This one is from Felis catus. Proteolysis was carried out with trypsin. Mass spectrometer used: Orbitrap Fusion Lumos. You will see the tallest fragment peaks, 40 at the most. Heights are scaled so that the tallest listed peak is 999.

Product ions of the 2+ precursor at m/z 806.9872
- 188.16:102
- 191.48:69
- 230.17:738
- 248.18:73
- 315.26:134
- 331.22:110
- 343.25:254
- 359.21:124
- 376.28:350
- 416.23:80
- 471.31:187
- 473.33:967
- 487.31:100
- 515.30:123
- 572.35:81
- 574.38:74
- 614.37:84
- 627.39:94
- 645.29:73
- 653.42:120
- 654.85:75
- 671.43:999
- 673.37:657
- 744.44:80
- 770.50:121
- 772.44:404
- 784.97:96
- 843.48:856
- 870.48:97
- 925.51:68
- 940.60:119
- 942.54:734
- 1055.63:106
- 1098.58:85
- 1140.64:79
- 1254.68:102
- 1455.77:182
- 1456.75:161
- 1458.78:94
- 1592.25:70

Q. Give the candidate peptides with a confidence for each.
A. [TMT6plex]-LQSDVAVPTPK[TMT6plex], probability 0.99

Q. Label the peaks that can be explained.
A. 230.17 [intact tag] | 315.26 [a1] | 343.25 [b1] | 376.28 [y1] | 471.31 [b2] | 473.33 [y2] | 574.38 [y3] | 653.42 [y4-H2O] | 671.43 [y4] | 673.37 [b4] | 770.50 [y5] | 772.44 [b5] | 843.48 [b6] | 940.60 [y7] | 942.54 [b7] | 1055.63 [y8] | 1140.64 [b9]

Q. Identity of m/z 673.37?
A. The peak at m/z 673.37 is the ion b4, which here means the first 4 residues (LQSD), charge 1+.

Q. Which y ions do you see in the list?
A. y1, y2, y3, y4, y5, y7 and y8.

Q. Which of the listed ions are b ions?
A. b1, b2, b4, b5, b6, b7 and b9.

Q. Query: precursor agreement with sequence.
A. The calculated m/z equals 806.9874; accordingly, the error equals -0.2 ppm.